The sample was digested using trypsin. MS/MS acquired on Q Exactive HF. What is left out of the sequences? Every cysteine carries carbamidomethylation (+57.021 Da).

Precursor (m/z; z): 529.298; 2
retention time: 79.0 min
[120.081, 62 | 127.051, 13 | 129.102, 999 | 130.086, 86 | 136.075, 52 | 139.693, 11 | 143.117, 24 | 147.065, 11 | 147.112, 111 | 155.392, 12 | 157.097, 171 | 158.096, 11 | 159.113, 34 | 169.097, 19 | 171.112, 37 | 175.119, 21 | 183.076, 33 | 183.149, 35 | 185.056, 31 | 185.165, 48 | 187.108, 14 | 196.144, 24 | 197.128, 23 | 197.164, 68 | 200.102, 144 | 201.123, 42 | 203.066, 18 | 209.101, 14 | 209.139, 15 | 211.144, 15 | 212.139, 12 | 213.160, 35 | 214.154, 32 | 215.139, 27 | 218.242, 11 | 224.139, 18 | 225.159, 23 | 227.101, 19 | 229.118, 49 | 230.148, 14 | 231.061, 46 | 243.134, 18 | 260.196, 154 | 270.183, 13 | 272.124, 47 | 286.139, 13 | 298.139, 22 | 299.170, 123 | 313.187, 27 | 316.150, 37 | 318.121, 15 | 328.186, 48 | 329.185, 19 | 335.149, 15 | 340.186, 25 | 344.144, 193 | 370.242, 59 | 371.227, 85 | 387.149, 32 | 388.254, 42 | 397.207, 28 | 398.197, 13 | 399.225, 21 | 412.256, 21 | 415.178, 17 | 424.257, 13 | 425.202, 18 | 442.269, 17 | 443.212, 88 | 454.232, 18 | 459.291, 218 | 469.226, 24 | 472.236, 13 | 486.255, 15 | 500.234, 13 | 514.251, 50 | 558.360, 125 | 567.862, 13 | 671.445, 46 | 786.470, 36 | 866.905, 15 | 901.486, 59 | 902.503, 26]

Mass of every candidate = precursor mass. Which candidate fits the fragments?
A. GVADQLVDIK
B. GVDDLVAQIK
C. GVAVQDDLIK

Which one? B, GVDDLVAQIK. Matching b and y ions: 4 for A, 12 for B and 4 for C.

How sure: very high, 99%
Fragment annotation:
a2 129.102
y1-NH3 130.086
internal-VA-CO 143.117
y1 147.112
b2 157.097
internal-VA 171.112
internal-LV-CO 185.165
internal-AQ 200.102
internal-DL-CO 201.123
internal-DD-CO 203.066
internal-LV 213.160
internal-DL 229.118
internal-DD 231.061
y2 260.196
b3 272.124
internal-VAQ 299.170
internal-AQI 313.187
internal-DLV 328.186
internal-DDL 344.144
y3-H2O 370.242
y3-NH3 371.227
b4 387.149
y3 388.254
internal-DLVA 399.225
internal-LVAQ 412.256
y4-NH3 442.269
internal-VDDL 443.212
y4 459.291
a5 472.236
b5 500.234
y5 558.360
y6 671.445
y7 786.470
y8 901.486